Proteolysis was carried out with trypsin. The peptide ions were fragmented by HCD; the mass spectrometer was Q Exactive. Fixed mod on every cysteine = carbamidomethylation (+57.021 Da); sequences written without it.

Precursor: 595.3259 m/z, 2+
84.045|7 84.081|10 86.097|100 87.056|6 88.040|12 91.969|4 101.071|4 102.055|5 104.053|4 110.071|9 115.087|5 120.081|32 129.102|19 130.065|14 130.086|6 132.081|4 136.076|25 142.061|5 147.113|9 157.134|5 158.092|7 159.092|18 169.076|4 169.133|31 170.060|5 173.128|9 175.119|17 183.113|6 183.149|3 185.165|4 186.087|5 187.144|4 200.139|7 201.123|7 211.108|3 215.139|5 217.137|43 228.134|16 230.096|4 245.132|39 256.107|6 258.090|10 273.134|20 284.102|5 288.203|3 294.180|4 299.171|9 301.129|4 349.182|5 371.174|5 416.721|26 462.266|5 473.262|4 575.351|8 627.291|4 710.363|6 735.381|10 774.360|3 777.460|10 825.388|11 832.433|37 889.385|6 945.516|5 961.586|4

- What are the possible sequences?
  LMLPCLISSR (99%)

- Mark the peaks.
  y1 175.119
y3 349.182
y4 462.266
y5 575.351
y6 735.381
y7 832.433
y7++ 416.721
y8 945.516
y8++ 473.262
b2 245.132
y1-NH3 158.092
a2 217.137
int(IS-CO) 173.128
int(IS-H2O) 183.113
int(IS) 201.123
int(PC-CO) 230.096
int(PC) 258.090
int(LPC) 371.174
imm L/I 86.097
imm M 104.053

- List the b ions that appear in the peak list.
  b2.

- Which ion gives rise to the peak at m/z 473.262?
  mz=473.262; ion=y8++; description=the last 8 residues (LPCLISSR), charge 2+

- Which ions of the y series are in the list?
  y1, y3, y4, y5, y6, y7 and y8.

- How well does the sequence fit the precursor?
  The m/z should be 595.3252 in theory, so the error is +1.1 ppm.